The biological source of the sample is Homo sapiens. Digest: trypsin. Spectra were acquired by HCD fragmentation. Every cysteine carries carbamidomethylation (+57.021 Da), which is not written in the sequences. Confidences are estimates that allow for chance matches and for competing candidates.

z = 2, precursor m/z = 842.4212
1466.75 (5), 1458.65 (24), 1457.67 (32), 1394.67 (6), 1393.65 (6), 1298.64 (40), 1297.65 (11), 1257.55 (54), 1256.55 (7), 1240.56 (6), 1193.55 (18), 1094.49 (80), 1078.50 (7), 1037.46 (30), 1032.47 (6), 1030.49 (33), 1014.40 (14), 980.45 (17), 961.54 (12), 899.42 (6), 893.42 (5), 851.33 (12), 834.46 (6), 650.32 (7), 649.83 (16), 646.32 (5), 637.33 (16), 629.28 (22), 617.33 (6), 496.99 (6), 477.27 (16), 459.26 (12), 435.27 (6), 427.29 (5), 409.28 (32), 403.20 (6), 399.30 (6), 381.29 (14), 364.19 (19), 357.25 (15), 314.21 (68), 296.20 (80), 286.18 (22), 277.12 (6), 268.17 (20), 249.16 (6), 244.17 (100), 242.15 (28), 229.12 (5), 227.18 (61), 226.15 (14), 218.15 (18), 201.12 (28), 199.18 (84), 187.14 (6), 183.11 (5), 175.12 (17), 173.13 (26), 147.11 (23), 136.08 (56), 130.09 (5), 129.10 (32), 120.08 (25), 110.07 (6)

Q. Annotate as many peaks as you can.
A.
m/z 129.10: y1-H2O
m/z 130.09: y1-NH3
m/z 136.08: Y immonium
m/z 147.11: y1
m/z 173.13: internal IS-CO
m/z 183.11: internal IS-H2O
m/z 199.18: a2
m/z 201.12: internal IS
m/z 226.15: y2-H2O
m/z 227.18: b2
m/z 244.17: y2
m/z 296.20: b3-H2O
m/z 314.21: b3
m/z 357.25: y3
m/z 364.19: internal SLY
m/z 399.30: a4
m/z 409.28: b4-H2O
m/z 427.29: b4
m/z 477.27: internal ISLY
m/z 617.33: y5
m/z 629.28: y11++
m/z 893.42: y7
m/z 980.45: y8
m/z 1030.49: y10-CH4SO
m/z 1037.46: y9
m/z 1094.49: y10
m/z 1193.55: y11-CH4SO
m/z 1257.55: y11
m/z 1457.67: y13

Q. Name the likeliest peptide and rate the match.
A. {"LISLYGGSM(ox)EEMIPK": "95%"}

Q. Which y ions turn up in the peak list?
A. y1, y2, y3, y5, y7, y8, y9, y10, y11 and y13.

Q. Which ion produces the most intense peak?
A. m/z 244.17 is assigned as y2, that is, the last 2 residues (PK), charge 1+.